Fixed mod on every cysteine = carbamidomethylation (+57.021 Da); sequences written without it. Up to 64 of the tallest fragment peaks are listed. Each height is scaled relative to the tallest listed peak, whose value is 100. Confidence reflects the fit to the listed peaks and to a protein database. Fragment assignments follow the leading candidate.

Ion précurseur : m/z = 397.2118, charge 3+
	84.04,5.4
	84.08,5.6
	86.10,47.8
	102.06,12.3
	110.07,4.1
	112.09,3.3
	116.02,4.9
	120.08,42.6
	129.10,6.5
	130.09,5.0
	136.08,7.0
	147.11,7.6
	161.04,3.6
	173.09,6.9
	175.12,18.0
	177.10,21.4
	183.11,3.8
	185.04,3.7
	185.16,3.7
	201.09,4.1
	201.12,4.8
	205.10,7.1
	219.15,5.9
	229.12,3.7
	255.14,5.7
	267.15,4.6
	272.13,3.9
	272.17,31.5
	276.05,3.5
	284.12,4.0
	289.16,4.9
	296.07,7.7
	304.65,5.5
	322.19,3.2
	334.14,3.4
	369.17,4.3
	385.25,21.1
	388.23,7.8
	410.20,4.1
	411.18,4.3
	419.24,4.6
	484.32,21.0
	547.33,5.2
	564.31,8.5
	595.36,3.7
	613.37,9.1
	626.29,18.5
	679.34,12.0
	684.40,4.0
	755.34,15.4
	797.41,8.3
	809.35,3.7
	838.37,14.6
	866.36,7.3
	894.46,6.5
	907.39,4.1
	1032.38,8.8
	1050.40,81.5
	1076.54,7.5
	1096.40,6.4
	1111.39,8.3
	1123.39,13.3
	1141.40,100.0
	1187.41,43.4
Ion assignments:
84.04,imm E-H2O
86.10,imm L/I
102.06,imm E
112.09,imm R-NH3
120.08,imm F
175.12,y1
177.10,a2
205.10,b2
255.14,y2-NH3
272.17,y2
334.14,b3
385.25,y3
484.32,y4
595.36,y5-H2O
613.37,y5
684.40,y6
Peptide call: GFEATAEVLPR
Confidence: 0.99
Lower-ranked matches: none in contention
PTMs: none | Theoretical neutral mass: 1188.6139 Da | Precursor mass error: -0.3 ppm | Backbone bonds with an ion: 8 of 10 | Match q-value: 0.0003 | Neutral mass: 1188.614 Da | Order not shown by the fragments: G1-F2, A4-T5

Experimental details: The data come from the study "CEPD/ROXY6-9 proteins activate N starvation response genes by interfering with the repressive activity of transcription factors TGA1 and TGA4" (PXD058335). The sample was prepared from Arabidopsis thaliana. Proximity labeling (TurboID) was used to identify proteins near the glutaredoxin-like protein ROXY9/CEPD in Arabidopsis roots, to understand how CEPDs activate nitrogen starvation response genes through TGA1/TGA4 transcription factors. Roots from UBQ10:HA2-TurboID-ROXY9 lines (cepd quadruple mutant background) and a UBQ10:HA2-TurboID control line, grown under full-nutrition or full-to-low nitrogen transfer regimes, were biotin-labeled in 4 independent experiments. Sample conditions: strain: Col-0; material: root; treatment: biotin 150 µM, 1 h; extract: streptavidin pull-down of biotinylated proteins. Enzyme: trypsin. Note that the instrument was Q Exactive HF. Fragment m/z values are singly charged equivalents where a charge could be assigned, and as recorded otherwise.